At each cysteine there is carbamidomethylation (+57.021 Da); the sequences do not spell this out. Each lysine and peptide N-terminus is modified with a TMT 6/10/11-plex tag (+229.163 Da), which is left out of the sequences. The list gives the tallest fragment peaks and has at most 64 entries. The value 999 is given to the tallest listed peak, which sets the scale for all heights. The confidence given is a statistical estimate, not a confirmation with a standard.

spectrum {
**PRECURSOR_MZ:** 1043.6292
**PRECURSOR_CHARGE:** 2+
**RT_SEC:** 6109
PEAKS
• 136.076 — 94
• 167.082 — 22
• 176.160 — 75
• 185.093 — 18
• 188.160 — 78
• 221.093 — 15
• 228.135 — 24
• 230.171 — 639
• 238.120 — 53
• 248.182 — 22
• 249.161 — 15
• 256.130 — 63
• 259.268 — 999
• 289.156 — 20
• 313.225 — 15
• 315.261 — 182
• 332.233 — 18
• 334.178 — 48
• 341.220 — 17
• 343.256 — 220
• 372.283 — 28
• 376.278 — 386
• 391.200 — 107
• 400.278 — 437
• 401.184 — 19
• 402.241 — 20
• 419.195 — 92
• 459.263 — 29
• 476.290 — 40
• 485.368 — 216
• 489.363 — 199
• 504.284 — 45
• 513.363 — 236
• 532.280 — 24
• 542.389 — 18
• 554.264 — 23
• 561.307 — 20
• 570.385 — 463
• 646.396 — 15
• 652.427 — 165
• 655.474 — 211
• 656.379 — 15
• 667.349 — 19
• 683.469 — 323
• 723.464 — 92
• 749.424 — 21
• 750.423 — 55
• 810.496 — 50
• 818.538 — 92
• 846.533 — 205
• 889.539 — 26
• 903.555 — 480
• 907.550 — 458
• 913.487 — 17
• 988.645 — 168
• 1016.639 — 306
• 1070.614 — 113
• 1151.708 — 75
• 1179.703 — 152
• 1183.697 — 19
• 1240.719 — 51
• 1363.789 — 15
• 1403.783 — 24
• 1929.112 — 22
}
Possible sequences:
1. LGIGLYGLYPSAYIK (90%)
Calculated mass: 2085.2280 Da | Explained intensity: 81% | Protein match: Alanine racemase 2 (alr2, P94494) | Position in protein: 226-240 | Precursor neutral mass: 2085.244 Da
Explained peaks: imm. Y (136.076), int. PS-H2O (167.082), int. PS (185.093), int. YG (221.093), int. GIG (228.135), cleaved tag (230.171), int. PSA-H2O (238.120), int. PSA (256.130), a1 (315.261), int. GLY (334.178), int. GIGL (341.220), b1 (343.256), a2 (372.283), y1 (376.278), int. GLYG (391.200), b2 (400.278), int. YPSA (419.195), a3 (485.368), y2 (489.363), b3 (513.363), int. PSAYI (532.280), a4 (542.389), b4 (570.385), y3 (652.427), a5 (655.474), b5 (683.469), y4 (723.464), y11-NH3²⁺ (750.423), y5 (810.496), a6 (818.538), b6 (846.533), y6-H2O (889.539), b7 (903.555), y6 (907.550), a8 (988.645), b8 (1016.639), y7 (1070.614), a9 (1151.708), b9 (1179.703), y8 (1183.697), y9 (1240.719), b11 (1363.789), y10 (1403.783)

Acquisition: Taxon: Bacillus subtilis PY79. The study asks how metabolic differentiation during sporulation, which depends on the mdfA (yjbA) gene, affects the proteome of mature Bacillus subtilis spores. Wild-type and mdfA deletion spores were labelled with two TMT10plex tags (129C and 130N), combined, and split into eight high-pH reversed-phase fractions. The sample: strain: PY79; material: mature spores; extract: high pH reversed-phase peptide fraction; fraction: 8. The sample was digested using trypsin. The peptides were measured on Orbitrap Fusion.